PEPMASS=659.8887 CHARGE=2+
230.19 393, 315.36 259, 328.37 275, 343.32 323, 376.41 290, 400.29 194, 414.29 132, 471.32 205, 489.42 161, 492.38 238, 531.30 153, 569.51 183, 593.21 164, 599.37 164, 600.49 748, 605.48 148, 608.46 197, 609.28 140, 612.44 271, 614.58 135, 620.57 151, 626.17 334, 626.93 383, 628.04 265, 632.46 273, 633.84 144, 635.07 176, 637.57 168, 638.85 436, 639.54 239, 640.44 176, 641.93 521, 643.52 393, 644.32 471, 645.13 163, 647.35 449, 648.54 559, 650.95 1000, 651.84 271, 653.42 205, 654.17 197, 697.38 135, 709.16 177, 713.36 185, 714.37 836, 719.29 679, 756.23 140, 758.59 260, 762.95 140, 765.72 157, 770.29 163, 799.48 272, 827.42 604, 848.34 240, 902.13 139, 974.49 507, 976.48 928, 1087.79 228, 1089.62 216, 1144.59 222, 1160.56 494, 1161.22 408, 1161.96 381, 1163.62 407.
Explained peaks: y4 492.38 | y5 +I 605.48 | y6 +N 719.29 | y7 +E 848.34 | y9 +GA 976.48 | b1 +(+229.16)-L 343.32 | b2 +G 400.29 | b3 +A 471.32 | b5 +EN 714.37 | b6 +I 827.42 | b7 +F 974.49 | b9 +LG 1144.59 | b5-NH3 697.38 | a1 315.36 | a6 799.48 | parent-H2O++ 650.95
Proposed peptides: {"(+229.16)-LGAENIFLGR": 0.99}
Modifications: a TMT 6/10/11-plex tag on the N-terminus; Chemical formula: C57[13C]4H100N15[15N]O16; Calculated monoisotopic mass: 1317.7608 Da; Precursor mass error: +1.6 ppm; Intensity explained: 35%; Cleavages seen: 8 of 9; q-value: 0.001; Order not fixed by the main ion series: L8-G9

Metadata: Proteins were digested with trypsin. Instrument: Orbitrap Fusion Lumos; fragmentation: CID. Fragment masses are of low resolution, good to about 0.5 m/z.